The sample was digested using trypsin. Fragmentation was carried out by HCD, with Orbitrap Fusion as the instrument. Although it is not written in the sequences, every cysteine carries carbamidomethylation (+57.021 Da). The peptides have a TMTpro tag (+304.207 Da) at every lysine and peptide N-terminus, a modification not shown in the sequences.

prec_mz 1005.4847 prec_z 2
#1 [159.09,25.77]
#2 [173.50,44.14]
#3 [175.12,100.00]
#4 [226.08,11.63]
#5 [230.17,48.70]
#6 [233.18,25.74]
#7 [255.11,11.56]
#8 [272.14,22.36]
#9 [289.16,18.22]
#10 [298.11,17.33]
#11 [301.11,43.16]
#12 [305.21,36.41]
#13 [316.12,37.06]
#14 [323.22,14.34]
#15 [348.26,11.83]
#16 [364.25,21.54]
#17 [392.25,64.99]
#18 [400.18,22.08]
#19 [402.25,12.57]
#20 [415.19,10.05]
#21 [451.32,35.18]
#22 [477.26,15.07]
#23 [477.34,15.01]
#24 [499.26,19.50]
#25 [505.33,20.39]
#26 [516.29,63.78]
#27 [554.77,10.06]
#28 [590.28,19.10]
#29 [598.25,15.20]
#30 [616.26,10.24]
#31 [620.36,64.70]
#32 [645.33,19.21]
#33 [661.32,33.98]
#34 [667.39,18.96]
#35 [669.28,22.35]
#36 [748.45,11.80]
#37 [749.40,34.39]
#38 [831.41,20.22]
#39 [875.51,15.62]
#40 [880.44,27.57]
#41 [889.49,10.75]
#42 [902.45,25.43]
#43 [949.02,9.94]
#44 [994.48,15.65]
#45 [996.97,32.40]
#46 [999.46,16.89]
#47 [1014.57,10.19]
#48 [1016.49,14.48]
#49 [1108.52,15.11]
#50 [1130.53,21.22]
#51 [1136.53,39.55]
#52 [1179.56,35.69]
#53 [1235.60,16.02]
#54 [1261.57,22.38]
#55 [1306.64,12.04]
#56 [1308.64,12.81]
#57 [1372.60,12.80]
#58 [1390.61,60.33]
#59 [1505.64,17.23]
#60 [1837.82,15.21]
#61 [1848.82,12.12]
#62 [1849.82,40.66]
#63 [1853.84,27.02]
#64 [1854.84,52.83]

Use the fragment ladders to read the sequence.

Neutral mass 2008.955 Da (precursor m/z 1005.4847, 2+).

Here is the y series, read from the C-terminus and starting from water plus a proton (19.018):
y1 175.12: +156.10 = R
y2 289.16: +114.04 = N
y3 402.25: +113.09 = L/I
y4 516.29: +114.04 = N
y5 645.33: +129.04 = E
y6 831.41: +186.08 = W
y7 902.45: +71.04 = A
y8 1016.49: +114.04 = N
y9 1130.53: +114.04 = N
y10 1261.57: +131.04 = M
y11 1390.61: +129.04 = E
y12 1505.64: +115.03 = D
MH+ exceeds the last y ion by 504.32, corresponding to maybe L/I + S, or T + V, after taking off the terminal +304.21; order not shown

Reading the b ions from the N-terminus, with a proton (1.007) as the start:
b1 392.25: +391.24 = S with the terminal +304.21
b2 505.33: +113.08 = L/I
b3 620.36: +115.03 = D
b4 749.40: +129.04 = E
b5 880.44: +131.04 = M
b6 994.48: +114.04 = N
b7 1108.52: +114.04 = N
b8 1179.56: +71.04 = A

Calculated mass 2008.960 Da; matched peptide SIDEMNNAWENLNR. Caveat: nothing in these steps tells L from I.

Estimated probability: 99%
Annotated peaks:
y1 +R	175.12
y2 +N	289.16
y3 +L	402.25
y4 +N	516.29
y5 +E	645.33
y6 +W	831.41
y7 +A	902.45
y8 +N	1016.49
y9 +N	1130.53
y10 +M	1261.57
y11 +E	1390.61
y12 +D	1505.64
b1 +S	392.25
b2 +I	505.33
b3 +D	620.36
b4 +E	749.40
b5 +M	880.44
b6 +N	994.48
b7 +N	1108.52
b8 +A	1179.56
y2-NH3	272.14
y4-NH3	499.26
y8-NH3	999.46
y11-H2O	1372.60
a1	364.25
a2	477.34
parent-NH3 2+	996.97
immonium W	159.09
cleaved tag	305.21